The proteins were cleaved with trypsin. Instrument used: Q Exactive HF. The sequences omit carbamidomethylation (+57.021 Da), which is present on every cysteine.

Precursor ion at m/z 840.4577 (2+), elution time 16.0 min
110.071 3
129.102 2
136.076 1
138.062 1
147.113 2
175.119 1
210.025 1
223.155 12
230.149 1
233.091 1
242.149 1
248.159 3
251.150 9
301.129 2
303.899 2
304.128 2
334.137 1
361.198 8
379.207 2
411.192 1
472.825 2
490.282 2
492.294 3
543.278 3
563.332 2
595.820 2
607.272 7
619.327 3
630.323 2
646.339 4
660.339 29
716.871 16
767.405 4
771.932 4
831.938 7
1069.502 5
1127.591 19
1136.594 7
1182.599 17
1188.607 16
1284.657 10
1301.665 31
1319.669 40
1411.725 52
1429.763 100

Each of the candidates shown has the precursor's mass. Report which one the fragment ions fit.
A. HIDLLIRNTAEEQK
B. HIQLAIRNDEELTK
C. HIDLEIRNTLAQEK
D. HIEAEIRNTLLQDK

Candidate B: HIQLAIRNDEELTK. Matched b and y ions by option: 5 for A, 16 for B, 5 for C and 5 for D.

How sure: high
Interpreted peaks: 110.071 is Imm-H, 129.102 is y1-H2O, 147.113 is y1, 223.155 is a2, 230.149 is y2-H2O, 242.149 is int IQ, 248.159 is y2, 251.150 is b2, 361.198 is b3-H2O, 379.207 is b3, 490.282 is y4, 492.294 is b4, 563.332 is b5, 595.820 is b10^2, 619.327 is y5, 660.339 is b11^2, 716.871 is b12^2, 767.405 is b13^2, 771.932 is y13^2, 831.938 is prec-NH3^2, 1188.607 is y10, 1284.657 is y11-NH3, 1301.665 is b11-H2O, 1319.669 is b11, 1429.763 is y12